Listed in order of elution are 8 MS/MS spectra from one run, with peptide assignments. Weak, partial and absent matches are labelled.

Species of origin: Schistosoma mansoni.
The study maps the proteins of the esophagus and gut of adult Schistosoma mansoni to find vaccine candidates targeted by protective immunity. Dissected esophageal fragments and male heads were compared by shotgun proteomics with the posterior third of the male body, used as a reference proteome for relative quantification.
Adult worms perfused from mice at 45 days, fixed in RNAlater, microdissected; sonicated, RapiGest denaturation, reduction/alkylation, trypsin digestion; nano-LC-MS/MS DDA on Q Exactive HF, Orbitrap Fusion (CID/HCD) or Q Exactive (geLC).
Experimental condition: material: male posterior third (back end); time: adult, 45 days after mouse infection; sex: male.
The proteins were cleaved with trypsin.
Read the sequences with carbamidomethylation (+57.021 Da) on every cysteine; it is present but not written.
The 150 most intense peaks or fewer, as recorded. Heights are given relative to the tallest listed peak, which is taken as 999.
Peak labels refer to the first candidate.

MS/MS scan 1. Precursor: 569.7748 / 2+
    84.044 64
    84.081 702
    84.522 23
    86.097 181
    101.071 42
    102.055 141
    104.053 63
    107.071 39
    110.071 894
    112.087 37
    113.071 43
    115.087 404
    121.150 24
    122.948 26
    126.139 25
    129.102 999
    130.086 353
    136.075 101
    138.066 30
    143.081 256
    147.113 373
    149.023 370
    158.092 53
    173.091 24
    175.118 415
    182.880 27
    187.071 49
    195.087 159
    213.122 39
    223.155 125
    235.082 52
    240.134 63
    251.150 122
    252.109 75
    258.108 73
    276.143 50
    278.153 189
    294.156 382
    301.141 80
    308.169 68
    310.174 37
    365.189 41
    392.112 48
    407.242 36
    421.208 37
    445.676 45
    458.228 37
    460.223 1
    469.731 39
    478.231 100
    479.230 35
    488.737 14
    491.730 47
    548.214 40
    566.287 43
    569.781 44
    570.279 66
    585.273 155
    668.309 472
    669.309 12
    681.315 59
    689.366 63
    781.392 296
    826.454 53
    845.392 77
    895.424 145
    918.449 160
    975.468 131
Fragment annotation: no assignments
Shortlist: no reliable match
Neutral mass: 1137.535 Da

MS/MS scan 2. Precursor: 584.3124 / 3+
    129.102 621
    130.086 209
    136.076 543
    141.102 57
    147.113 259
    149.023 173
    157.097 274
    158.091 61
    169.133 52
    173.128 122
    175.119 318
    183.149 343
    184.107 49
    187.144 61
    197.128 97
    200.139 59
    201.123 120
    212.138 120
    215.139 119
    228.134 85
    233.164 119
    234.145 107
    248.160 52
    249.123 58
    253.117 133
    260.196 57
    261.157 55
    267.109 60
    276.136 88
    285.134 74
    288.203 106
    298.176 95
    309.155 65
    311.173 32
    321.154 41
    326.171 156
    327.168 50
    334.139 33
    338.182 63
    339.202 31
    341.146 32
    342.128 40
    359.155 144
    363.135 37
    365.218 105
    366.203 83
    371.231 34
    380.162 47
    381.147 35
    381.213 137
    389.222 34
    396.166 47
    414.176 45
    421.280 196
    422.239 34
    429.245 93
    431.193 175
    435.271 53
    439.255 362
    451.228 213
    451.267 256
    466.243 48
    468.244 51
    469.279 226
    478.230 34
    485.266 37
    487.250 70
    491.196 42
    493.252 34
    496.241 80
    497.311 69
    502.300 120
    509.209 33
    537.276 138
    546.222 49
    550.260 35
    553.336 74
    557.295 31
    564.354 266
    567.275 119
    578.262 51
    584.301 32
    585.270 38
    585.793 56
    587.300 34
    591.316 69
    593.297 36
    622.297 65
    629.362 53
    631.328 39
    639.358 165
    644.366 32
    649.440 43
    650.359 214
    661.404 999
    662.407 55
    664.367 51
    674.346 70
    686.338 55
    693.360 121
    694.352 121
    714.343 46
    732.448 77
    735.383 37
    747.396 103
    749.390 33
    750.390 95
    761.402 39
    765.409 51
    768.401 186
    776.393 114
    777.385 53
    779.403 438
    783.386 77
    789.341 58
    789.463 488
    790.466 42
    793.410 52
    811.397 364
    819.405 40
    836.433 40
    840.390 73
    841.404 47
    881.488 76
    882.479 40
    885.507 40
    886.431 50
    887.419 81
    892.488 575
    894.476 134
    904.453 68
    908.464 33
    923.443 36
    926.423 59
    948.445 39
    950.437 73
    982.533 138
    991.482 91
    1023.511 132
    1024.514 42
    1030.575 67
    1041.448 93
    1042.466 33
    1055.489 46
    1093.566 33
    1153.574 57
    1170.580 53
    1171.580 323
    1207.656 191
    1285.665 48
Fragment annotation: no assignments
Shortlist: no peptide assigned
Neutral mass: 1749.915 Da
A peptide near this m/z would explain some peaks: KDDPFADFSK [z=2] - y1 (147.113); y2 (234.145); b3 (359.155); y3 (381.213); y4 (496.241); y5 (567.275); y6 (714.343); b7 (789.341); y7 (811.397); y8 (926.423); y9 (1041.448)

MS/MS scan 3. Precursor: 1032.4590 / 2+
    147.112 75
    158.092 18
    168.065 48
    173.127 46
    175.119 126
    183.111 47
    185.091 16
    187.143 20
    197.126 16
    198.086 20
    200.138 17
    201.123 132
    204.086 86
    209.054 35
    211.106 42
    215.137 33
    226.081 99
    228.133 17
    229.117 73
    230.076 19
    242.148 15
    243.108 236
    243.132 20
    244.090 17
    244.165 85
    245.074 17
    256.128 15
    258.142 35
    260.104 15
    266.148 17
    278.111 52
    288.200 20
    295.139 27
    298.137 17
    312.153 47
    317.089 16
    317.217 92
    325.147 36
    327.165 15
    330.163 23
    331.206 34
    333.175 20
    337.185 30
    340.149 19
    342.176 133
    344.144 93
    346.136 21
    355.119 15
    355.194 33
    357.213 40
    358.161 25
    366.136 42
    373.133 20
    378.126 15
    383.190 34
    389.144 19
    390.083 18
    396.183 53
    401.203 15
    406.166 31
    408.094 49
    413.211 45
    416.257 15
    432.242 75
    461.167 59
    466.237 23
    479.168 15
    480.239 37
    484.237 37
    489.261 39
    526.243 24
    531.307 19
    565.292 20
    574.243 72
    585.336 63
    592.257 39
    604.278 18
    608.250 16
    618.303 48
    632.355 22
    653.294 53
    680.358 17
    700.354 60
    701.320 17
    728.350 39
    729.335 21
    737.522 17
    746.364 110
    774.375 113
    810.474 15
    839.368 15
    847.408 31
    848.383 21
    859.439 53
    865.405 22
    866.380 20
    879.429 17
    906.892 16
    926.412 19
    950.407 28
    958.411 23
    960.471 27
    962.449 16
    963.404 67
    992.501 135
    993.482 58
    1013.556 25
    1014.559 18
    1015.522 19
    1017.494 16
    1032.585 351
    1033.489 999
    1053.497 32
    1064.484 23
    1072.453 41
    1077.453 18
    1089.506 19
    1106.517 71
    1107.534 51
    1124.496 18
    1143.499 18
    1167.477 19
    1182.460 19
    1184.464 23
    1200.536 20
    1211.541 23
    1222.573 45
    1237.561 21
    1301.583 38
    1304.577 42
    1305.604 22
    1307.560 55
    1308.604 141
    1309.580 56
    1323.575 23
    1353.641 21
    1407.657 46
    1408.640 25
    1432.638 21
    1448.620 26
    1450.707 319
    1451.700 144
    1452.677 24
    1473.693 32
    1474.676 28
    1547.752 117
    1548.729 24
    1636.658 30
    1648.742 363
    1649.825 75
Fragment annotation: no assignments
Shortlist: unassigned
Neutral mass: 2062.903 Da

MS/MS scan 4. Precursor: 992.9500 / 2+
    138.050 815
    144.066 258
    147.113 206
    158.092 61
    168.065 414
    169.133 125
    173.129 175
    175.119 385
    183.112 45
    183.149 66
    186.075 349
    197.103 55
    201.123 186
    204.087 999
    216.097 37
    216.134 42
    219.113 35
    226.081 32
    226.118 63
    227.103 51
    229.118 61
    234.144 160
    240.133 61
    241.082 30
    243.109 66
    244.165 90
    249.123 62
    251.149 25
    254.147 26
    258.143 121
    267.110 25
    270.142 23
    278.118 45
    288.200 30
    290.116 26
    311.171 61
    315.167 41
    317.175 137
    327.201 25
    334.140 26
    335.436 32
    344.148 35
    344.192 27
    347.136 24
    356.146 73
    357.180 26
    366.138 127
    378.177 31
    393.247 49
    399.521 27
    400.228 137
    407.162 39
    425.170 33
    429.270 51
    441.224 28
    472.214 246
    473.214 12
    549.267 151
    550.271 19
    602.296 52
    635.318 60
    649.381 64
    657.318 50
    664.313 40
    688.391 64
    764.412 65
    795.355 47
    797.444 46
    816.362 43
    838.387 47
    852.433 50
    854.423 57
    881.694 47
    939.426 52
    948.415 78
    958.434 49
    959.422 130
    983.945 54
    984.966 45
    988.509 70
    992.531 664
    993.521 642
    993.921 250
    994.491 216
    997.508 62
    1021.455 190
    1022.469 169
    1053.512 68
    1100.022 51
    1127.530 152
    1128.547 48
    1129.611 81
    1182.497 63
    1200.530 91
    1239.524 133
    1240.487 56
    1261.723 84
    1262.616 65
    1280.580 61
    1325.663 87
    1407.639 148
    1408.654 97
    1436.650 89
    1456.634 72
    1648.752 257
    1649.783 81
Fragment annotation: no assignments
Shortlist: no confident match
Neutral mass: 1983.885 Da

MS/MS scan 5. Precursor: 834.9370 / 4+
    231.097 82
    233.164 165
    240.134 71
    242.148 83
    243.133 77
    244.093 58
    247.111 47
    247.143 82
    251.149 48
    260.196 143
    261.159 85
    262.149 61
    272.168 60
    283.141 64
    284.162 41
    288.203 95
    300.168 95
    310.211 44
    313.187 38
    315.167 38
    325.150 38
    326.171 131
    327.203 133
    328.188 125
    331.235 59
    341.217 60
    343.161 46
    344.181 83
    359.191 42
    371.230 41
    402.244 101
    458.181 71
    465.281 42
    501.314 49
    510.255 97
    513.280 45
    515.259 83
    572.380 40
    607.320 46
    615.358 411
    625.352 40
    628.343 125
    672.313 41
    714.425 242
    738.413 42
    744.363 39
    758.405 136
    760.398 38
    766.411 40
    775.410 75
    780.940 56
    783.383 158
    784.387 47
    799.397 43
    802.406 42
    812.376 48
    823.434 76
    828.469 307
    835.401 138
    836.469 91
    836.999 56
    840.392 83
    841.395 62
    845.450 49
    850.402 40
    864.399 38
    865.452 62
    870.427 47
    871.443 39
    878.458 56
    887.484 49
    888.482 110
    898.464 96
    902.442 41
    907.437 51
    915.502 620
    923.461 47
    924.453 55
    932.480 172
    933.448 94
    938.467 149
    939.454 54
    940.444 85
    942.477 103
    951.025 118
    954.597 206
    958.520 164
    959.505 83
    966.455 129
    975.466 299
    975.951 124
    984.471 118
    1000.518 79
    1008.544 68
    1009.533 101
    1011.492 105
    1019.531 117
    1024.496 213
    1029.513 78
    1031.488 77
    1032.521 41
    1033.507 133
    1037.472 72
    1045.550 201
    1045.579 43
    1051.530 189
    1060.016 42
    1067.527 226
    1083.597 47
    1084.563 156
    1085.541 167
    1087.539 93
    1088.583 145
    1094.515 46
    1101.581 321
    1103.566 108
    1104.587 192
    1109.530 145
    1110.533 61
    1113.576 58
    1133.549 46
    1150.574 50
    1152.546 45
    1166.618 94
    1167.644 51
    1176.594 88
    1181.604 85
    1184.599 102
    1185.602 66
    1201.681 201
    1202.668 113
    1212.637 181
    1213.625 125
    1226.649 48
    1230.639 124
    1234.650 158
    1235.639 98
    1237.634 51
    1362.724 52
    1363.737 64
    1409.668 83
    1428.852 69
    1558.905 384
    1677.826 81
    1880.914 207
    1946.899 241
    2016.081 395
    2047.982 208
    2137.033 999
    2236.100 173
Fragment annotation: no assignments
Shortlist: unidentified
Neutral mass: 3335.719 Da

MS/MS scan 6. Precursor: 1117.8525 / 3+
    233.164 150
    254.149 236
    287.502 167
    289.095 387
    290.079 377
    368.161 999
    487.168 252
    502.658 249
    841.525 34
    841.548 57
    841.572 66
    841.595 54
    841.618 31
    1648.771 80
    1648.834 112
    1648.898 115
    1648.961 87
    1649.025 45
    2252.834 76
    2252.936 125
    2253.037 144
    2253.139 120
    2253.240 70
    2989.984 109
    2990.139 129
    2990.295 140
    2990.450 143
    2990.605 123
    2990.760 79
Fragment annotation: no assignments
Shortlist: none found
Neutral mass: 3350.536 Da

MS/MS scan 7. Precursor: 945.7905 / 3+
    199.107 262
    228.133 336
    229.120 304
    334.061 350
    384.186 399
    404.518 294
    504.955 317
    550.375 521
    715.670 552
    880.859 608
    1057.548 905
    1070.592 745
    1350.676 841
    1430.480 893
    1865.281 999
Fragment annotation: no assignments
Shortlist: unknown
Neutral mass: 2834.350 Da

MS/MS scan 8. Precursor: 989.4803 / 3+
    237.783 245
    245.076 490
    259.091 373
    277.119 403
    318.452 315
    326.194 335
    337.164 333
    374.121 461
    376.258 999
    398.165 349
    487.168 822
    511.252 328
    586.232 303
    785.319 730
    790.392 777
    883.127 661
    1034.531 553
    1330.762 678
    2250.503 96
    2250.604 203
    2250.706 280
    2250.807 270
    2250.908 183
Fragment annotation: no assignments
Shortlist: no reliable match
Neutral mass: 2965.419 Da